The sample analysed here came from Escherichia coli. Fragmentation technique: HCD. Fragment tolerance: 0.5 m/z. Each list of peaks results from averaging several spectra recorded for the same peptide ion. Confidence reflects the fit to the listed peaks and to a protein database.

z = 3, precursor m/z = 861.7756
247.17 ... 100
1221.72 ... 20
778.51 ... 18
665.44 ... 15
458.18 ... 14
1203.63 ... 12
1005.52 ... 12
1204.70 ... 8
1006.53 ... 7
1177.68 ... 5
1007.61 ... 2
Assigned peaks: 247.17 (y2), 665.44 (b6), 778.51 (b7), 1005.52 (b10), 1221.72 (b12), 1203.63 (b12-H2O), 1006.53 (b10 isotope), 1204.70 (b12-H2O isotope)
Putative peptide: STLLHLLGGLDTPTSGDVIFNGQPM
ID confidence: 0.60
Next best: other (0.40)